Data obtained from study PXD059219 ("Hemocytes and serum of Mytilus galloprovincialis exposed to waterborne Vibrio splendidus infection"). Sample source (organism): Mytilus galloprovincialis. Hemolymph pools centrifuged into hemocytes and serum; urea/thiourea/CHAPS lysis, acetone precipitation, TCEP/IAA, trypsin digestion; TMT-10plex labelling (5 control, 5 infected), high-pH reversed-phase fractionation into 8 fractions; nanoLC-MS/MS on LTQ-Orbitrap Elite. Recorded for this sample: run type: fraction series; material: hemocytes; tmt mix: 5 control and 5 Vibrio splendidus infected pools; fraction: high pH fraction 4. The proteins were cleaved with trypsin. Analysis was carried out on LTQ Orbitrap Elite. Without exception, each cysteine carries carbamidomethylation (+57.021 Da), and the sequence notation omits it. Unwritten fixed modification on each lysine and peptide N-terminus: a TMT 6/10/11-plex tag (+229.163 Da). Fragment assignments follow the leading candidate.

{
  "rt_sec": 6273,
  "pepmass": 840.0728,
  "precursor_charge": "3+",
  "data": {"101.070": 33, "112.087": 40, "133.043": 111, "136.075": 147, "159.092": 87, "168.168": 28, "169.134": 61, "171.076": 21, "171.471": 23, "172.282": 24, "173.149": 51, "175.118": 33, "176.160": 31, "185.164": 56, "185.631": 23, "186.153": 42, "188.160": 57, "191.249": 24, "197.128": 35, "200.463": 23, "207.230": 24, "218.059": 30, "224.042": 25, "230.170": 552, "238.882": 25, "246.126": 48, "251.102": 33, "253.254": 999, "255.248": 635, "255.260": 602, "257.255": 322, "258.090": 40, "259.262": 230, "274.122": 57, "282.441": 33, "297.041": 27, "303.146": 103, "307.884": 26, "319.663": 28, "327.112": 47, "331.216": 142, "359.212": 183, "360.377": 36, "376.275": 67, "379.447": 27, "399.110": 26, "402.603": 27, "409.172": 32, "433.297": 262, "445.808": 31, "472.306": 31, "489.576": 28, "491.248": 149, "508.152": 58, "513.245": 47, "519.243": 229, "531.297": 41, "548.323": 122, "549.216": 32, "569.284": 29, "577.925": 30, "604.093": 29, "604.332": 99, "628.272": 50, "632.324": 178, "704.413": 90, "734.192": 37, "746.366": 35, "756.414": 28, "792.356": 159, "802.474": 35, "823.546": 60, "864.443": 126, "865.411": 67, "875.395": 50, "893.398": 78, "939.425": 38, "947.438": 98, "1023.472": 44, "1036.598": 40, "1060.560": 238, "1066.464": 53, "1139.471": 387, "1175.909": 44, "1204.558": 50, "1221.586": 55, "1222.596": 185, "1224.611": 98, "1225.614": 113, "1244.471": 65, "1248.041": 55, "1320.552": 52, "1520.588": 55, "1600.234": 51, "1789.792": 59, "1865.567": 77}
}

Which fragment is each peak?
y1 = 376.275, y2 = 433.297, y3 = 548.323, y5 = 704.413, y6 = 864.443, y8 = 1060.560, b1 = 359.212, b2 = 519.243, b3 = 632.324, b4 = 792.356, b5 = 893.398, b7 = 1139.471, y3-NH3 = 531.297, b5-H2O = 875.395, a1 = 331.216, a2 = 491.248, a3 = 604.332, a5 = 865.411, int. CTMD = 508.152, int. PVCGV = 513.245, int. PVCGVD = 628.272, immonium R-NH3 = 112.087, immonium C(cam) = 133.043, immonium Y = 136.075, cleaved tag = 230.170

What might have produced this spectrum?
- ECICTMDYRPVCGVDGK [99%]

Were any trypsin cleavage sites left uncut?
No missed cleavages.

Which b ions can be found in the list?
b1, b2, b3, b4, b5 and b7.

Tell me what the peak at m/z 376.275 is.
m/z 376.275 is y1: the last residue (K), charge 1+.

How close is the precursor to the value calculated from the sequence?
The theoretical value, m/z 840.0703, yields a relative error of +3.0 ppm.